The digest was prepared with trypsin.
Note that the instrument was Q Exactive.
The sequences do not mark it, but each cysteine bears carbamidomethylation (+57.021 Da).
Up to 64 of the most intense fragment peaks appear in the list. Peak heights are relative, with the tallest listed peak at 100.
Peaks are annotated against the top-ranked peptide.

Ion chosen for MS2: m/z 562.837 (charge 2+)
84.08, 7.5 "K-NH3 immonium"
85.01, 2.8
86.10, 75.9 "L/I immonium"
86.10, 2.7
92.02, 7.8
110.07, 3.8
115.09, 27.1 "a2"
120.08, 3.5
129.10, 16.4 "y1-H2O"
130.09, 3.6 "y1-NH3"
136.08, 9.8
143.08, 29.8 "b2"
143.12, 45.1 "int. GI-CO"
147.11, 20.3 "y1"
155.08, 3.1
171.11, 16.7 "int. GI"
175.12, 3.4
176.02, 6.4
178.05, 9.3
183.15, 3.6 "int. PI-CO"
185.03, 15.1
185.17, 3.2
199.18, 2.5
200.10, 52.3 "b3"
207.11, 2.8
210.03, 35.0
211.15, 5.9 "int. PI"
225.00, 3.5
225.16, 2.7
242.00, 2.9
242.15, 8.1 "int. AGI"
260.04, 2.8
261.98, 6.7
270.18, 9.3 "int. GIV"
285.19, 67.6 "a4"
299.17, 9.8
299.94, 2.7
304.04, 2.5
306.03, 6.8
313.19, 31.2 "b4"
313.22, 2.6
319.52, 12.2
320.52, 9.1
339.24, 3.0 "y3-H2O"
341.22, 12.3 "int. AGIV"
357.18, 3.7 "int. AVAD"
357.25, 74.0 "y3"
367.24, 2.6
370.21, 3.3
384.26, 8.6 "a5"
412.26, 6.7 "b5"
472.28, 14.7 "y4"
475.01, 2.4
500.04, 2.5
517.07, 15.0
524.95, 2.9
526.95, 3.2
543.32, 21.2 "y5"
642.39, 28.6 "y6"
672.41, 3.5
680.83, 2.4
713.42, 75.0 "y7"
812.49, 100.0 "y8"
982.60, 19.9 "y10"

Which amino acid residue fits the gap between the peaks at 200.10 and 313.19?
The gap amounts to 113.09; the matching residue is leucine or isoleucine (L/I) at residue mass 113.08.

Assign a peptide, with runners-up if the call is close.
AAGIVAVADPIK
Posterior probability: 99%